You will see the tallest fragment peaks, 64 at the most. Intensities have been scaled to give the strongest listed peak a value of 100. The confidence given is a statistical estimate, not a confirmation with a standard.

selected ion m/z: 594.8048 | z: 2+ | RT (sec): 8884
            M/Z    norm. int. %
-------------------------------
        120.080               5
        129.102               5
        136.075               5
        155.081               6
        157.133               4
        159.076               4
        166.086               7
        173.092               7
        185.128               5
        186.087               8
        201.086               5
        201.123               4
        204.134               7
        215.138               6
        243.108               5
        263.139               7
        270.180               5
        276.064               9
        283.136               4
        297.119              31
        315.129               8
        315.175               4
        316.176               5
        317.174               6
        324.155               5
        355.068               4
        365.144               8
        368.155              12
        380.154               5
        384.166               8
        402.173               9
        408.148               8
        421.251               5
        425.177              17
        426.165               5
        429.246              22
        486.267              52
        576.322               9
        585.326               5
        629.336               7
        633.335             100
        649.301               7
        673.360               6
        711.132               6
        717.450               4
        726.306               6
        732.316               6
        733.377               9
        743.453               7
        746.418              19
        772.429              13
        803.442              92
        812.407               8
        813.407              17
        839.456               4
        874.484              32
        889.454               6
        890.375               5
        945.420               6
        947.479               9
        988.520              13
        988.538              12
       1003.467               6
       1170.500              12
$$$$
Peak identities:
204.13  y2
429.25  y4
486.27  y5
633.34  y6
317.17  y6²⁺
746.42  y7
803.44  y8
874.48  y9
988.52  y10
201.09  b2
315.13  b3
129.10  y1-H2O
297.12  b3-H2O
368.16  b4-H2O
425.18  b5-H2O
426.17  b5-NH3
173.09  a2
155.08  GP internal
186.09  AN internal
243.11  NAG internal
120.08  Imm-F
Matches:
#1 EANAGIFGPQGK [0.99]
Precursor mass error: +1.3 ppm | Cleavages seen: 8 of 11 | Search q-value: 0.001 | Specificity: one end was not made by the enzyme | Residues whose order the peaks leave open: E1-A2, P9-Q10, G11-K12

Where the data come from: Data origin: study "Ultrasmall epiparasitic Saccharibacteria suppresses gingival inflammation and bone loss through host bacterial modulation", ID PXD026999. Organism of origin: Schaalia odontolytica. Recorded for this sample: material: cell wall; medium: brain heart infusion (BHI) broth; time: 24 h growth; extract: mutanolysin-released cell wall proteins. The sample was digested using trypsin. Tandem mass spectra were obtained on Orbitrap Fusion.